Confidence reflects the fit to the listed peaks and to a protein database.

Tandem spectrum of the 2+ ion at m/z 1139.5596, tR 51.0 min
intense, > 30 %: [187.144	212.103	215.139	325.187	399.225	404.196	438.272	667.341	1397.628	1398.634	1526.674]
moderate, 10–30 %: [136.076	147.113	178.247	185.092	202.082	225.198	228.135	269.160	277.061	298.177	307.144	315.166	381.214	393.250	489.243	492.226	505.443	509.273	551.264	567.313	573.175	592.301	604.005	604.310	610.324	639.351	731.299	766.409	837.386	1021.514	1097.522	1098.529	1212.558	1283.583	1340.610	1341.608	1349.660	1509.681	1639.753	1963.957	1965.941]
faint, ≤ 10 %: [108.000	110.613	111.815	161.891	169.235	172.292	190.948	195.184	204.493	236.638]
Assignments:
147.113 → y1 +K
509.273 → y4 +FNT
610.324 → y5 +T
667.341 → y6 +G
766.409 → y7 +V
1283.583 → y11
1340.610 → y12 +G
1397.628 → y13 +G
1526.674 → y14 +E
1639.753 → y15 +I
1963.957 → y18 +PNL
202.082 → b3 +GGS
315.166 → b4 +L
639.351 → b7 +PNL
592.301 → y5-H2O
298.177 → internal SLP
325.187 → internal LPN
438.272 → internal LPNL
567.313 → internal PNLIE
1341.608 → y12 M+1
1398.634 → y13 M+1
Peptide call: GGSLPNLIEGGSDWEVGTFNTK - 90%
Calculated mass: 2277.0913 Da | Precursor mass error: +5.8 ppm | Matched intensity: 48% | Backbone bonds with an ion: 12 of 21 | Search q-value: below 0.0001 | Protein match: 4Fe-4S dicluster domain-containing protein (CTM59_08415, A0A2M8TJQ9) | Species: Prevotella intermedia

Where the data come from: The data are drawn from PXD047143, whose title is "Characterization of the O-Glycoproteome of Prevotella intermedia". The material is from Prevotella intermedia ATCC 25611 = DSM 20706. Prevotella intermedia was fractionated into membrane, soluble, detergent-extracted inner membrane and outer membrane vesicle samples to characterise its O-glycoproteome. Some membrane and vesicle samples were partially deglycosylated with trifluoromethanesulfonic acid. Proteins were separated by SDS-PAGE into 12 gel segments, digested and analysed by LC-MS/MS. Conditions of this sample: strain: ATCC 25611. The protease used was trypsin. Source instrument: Orbitrap Fusion Lumos.